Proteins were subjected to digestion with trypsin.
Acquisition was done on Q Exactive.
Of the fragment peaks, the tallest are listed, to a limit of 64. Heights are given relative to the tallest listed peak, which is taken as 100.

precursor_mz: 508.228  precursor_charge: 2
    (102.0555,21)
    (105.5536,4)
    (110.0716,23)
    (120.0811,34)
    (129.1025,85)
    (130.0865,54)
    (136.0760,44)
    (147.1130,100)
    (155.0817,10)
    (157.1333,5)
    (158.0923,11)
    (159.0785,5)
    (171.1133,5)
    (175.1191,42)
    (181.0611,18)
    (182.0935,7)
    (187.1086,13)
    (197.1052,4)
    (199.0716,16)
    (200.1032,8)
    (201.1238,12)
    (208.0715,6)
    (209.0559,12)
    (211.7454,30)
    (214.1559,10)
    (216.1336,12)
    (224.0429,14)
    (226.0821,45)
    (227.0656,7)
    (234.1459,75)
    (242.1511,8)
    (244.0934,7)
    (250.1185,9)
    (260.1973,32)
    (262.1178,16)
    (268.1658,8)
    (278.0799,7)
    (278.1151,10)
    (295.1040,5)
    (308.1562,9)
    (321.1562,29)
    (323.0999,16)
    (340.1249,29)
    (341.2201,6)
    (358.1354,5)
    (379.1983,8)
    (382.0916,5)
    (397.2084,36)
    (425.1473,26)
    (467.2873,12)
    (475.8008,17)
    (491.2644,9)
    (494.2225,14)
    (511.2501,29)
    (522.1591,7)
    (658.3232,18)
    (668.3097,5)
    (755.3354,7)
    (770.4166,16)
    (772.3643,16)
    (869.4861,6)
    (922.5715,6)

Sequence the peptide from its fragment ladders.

The precursor has m/z 508.228 and charge 2+, which gives a neutral mass of 1014.441 Da.

y ladder (C-terminus first), start = water + proton (19.018):
y1 147.1130: +128.0952 = K
y2 234.1459: +87.0329 = S
y3 397.2084: +163.0625 = Y
y4 511.2501: +114.0417 = N
y5 658.3232: +147.0731 = F
y6 772.3643: +114.0411 = N
Delta (MH+ - last y): 243.08 = perhaps D + Q, or E + N, or G + W (order unknown)

For the b series, read from the N-terminus and start from a proton (1.007):
b2 244.0934: +243.0861 = perhaps D + Q, or E + N, or G + W (order unknown)
b3 358.1354: +114.0420 = N

Reading, N- to C-terminus: {243.0861}NFNYSK (unresolved stretches are given as masses).

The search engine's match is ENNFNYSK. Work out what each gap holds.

The gap of 243.0861 is EN, calculated 243.086.
Whole peptide: calculated 1014.441 Da, measured 1014.441.

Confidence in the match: 0.99
Explained peaks: a(1) (102.06), imm F (120.08), y(1)-H2O (129.10), y(1)-NH3 (130.09), imm Y (136.08), y(1) (147.11), y(2)-H2O (216.13), b(2)-H2O (226.08), b(2)-NH3 (227.07), y(2) (234.15), b(2) (244.09), internal NY-CO (250.12), internal NF (262.12), internal NY (278.12), b(3)-H2O (340.12), b(3) (358.14), y(3)-H2O (379.20), y(3) (397.21), y(4)-NH3 (494.22), y(4) (511.25), y(5) (658.32), y(6)-NH3 (755.34), y(6) (772.36)